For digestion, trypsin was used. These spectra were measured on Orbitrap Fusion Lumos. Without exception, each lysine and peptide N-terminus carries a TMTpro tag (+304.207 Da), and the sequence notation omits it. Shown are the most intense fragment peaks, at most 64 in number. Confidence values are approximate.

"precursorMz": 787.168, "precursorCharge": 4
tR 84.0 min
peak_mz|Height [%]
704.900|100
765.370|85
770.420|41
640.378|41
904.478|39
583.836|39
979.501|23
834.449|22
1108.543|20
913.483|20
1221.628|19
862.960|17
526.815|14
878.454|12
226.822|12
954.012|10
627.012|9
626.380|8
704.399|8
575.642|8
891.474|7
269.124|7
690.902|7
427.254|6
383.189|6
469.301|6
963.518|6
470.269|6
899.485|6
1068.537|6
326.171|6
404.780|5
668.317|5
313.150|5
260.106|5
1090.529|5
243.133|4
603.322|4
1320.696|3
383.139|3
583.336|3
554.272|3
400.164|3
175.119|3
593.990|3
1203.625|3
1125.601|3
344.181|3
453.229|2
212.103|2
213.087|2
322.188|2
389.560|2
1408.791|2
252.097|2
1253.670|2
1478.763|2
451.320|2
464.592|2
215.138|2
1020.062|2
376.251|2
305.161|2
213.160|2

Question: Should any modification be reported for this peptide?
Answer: Nope.

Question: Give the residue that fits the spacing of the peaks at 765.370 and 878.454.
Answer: The step is 113.084; leucine or isoleucine (L/I) has residue mass 113.084 and matches it.

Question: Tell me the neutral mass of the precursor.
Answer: It comes to 3144.643 Da, via (m/z − 1.00728) × 4.

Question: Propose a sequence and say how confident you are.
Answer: AKEDNIEMQGTVLETLPNTMFR
How sure: 99%

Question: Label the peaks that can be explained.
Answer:
  704.900 b7++
  765.370 y6
  770.420 b8++
  640.378 b6++
  904.478 b11-H2O++
  583.836 b5++
  979.501 y8
  834.449 b9++
  1108.543 y9
  913.483 b11++
  1221.628 y10
  862.960 b10++
  526.815 b4++
  878.454 y7
  954.012 b12-H2O++
  383.189 y6++
  469.301 b3++
  326.171 internal LET-H2O
  404.780 b2++
  668.317 y5
  313.150 internal PNT
  260.106 internal MQ
  1090.529 y9-H2O
  243.133 internal IE
  1320.696 y11
  554.272 y4
  175.119 y1
  1203.625 y10-H2O
  1125.601 b15-H2O++
  344.181 internal LET
  453.229 y3
  212.103 internal PN
  322.188 y2
  1408.791 b7
  1478.763 y13
  215.138 internal TL
  376.251 b1
  305.161 y2-NH3
  213.160 internal VL

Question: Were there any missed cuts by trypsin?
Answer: After K2; 1 in total.

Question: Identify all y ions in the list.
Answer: y1, y2, y3, y4, y5, y6, y7, y8, y9, y10, y11 and y13.

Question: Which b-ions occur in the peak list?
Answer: b1, b2, b3, b4, b5, b6, b7, b8, b9, b10 and b11.

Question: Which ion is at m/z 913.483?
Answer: The m/z 913.483 peak is b11++, meaning the first 11 residues (AKEDNIEMQGT), charge 2+.